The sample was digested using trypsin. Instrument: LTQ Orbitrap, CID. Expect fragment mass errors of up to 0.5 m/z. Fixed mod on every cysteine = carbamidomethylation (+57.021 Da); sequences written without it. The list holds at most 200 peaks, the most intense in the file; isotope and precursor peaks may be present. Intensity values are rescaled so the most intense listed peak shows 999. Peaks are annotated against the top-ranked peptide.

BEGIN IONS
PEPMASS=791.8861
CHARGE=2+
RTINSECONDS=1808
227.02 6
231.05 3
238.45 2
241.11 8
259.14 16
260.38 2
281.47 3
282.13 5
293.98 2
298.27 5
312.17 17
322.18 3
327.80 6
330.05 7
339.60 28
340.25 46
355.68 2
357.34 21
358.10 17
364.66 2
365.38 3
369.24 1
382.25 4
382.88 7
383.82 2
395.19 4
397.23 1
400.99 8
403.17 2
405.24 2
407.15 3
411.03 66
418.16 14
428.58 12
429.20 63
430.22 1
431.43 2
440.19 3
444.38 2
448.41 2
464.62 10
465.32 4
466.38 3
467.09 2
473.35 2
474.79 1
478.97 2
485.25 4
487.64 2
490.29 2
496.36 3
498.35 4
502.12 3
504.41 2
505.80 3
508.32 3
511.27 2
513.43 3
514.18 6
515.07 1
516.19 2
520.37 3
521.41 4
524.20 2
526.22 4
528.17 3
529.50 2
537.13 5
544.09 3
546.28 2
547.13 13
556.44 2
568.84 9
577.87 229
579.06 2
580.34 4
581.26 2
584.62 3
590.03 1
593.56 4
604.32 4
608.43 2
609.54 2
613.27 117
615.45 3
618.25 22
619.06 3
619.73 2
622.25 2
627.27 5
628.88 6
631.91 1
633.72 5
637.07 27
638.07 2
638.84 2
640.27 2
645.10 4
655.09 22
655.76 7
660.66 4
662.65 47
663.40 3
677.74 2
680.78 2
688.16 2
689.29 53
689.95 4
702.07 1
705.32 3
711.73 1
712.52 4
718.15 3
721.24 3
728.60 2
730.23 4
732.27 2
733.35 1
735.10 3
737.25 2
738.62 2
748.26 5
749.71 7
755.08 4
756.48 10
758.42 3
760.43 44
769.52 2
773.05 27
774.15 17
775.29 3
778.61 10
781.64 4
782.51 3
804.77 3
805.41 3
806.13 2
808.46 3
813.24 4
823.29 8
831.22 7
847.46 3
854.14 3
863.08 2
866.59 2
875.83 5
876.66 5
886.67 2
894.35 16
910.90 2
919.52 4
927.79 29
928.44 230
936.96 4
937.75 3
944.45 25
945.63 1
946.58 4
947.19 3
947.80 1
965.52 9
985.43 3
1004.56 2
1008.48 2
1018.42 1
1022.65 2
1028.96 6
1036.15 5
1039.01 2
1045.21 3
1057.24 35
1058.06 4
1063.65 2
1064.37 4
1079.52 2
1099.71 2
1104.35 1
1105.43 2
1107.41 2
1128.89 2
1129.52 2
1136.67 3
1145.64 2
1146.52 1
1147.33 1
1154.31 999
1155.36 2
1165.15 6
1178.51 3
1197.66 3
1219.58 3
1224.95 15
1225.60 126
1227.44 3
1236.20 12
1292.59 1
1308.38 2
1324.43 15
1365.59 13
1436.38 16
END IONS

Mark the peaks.
1154.31 y12, 928.44 y10, 577.87 y12(2+), 1225.60 y13, 613.27 y13(2+), 411.03 b4-18, 429.20 b4, 689.29 y7, 662.65 y14(2+), 340.25 b3-18, 760.43 y8, 1057.24 y11, 637.07 b6-18, 618.25 y6, 655.09 b6, 1058.06 y11+i, 619.06 y6+i, 1155.36 y12+i, 638.07 b6-18+i, 430.22 b4+i

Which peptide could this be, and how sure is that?
EEVAPEPAAAAEAEAK
Chance of being right: 0.99